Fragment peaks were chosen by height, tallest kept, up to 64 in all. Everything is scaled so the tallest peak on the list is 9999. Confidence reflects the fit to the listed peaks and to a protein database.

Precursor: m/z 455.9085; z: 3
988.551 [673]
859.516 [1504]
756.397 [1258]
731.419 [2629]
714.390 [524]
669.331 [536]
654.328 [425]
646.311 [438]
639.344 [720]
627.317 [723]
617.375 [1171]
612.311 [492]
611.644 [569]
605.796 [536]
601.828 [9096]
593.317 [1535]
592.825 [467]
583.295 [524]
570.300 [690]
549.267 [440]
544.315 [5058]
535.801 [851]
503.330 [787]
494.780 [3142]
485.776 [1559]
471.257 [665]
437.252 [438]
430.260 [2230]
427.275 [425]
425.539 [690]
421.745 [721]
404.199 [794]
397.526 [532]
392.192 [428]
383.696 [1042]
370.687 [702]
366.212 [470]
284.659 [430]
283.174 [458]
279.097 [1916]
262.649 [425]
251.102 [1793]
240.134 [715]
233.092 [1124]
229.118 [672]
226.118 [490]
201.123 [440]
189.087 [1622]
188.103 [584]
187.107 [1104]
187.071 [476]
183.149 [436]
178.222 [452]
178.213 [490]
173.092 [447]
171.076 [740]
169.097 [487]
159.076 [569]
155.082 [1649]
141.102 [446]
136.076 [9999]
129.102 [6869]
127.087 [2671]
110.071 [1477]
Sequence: YDVEKNNSRIK (high)
Share of listed intensity explained: 65%
Observed mass: 1364.704 Da
Interpreted peaks:
988.551 [673] y8
859.516 [1504] y7
756.397 [1258] unknown
731.419 [2629] y6
714.390 [524] y6-NH3
669.331 [536] unknown
654.328 [425] unknown
646.311 [438] unknown
639.344 [720] unknown
627.317 [723] unknown
617.375 [1171] y5
612.311 [492] unknown
611.644 [569] unknown
605.796 [536] unknown
601.828 [9096] y10++
593.317 [1535] y10-NH3++
592.825 [467] y10-H2O++
583.295 [524] unknown
570.300 [690] unknown
549.267 [440] unknown
544.315 [5058] y9++
535.801 [851] y9-NH3++
503.330 [787] y4
494.780 [3142] y8++
485.776 [1559] y8-H2O++
471.257 [665] internal VEKN
437.252 [438] unknown
430.260 [2230] y7++
427.275 [425] unknown
425.539 [690] unknown
421.745 [721] y7-NH3++
404.199 [794] unknown
397.526 [532] unknown
392.192 [428] unknown
383.696 [1042] unknown
370.687 [702] unknown
366.212 [470] y6++
284.659 [430] unknown
283.174 [458] unknown
279.097 [1916] b2
262.649 [425] unknown
251.102 [1793] a2
240.134 [715] unknown
233.092 [1124] unknown
229.118 [672] internal VE
226.118 [490] unknown
201.123 [440] internal VE-CO
189.087 [1622] unknown
188.103 [584] unknown
187.107 [1104] unknown
187.071 [476] unknown
183.149 [436] unknown
178.222 [452] unknown
178.213 [490] unknown
173.092 [447] unknown
171.076 [740] unknown
169.097 [487] unknown
159.076 [569] unknown
155.082 [1649] unknown
141.102 [446] unknown
136.076 [9999] imm(Y)
129.102 [6869] y1-H2O
127.087 [2671] unknown
110.071 [1477] unknown

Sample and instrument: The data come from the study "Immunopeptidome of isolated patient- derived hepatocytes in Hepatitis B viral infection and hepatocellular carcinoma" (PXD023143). The sample is from Homo sapiens. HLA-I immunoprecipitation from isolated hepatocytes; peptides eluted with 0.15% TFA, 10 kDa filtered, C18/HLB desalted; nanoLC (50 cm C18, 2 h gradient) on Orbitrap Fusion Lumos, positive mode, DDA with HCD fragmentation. Conditions of this sample: extract: HLA-I bound peptides (immunoprecipitation). Enzyme field: none; sample not digested. Fragmentation: HCD; instrument: Orbitrap Fusion Lumos.